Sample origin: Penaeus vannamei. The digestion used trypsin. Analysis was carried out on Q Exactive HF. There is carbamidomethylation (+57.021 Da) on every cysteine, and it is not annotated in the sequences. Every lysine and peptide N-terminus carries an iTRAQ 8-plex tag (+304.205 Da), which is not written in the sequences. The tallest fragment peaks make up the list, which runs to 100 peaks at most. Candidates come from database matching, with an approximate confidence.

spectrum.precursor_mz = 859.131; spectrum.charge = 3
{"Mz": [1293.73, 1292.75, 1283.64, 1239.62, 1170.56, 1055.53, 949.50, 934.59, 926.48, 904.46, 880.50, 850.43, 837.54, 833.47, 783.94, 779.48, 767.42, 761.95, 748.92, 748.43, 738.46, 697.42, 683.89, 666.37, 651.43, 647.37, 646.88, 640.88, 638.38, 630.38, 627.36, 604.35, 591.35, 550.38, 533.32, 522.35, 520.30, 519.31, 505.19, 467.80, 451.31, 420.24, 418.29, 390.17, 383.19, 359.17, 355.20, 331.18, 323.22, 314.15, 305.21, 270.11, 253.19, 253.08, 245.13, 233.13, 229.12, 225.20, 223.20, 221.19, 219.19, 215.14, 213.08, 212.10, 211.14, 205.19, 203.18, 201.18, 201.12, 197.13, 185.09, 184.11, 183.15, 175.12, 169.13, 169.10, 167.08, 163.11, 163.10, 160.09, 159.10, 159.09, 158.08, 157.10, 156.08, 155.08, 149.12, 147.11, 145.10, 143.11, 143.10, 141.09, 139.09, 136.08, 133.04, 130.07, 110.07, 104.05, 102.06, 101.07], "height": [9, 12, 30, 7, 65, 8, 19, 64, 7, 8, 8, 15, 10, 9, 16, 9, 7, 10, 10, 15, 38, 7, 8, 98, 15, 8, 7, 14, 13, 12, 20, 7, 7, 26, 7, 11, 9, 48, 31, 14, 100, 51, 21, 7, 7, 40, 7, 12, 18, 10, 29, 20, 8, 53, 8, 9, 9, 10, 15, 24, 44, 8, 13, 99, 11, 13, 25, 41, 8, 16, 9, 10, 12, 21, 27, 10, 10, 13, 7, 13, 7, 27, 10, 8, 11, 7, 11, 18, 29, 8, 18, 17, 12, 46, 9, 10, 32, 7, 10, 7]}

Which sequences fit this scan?
1. DVFPYEDIPNFPVSTVK (99%)

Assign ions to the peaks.
immonium E	102.06
immonium Y	136.08
int. PNF	359.17
int. PYE	390.17
b1	420.24
y1	451.31
y6 2+	467.80
int. PYED	505.19
b2	519.31
y2	550.38
a3	638.38
y9 2+	646.88
y9 2+ M+1	647.37
y3	651.43
b3	666.37
y4	738.46
y5	837.54
b5	926.48
y6	934.59
b6	1055.53
b7	1170.56
b8	1283.64
y9	1292.75

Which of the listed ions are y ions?
y1, y2, y3, y4, y5, y6 and y9.

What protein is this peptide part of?
Purine nucleoside phosphorylase (C7M84_015687, A0A3R7M3L2), residues 71 to 87.

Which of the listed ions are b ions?
b1, b2, b3, b5, b6, b7 and b8.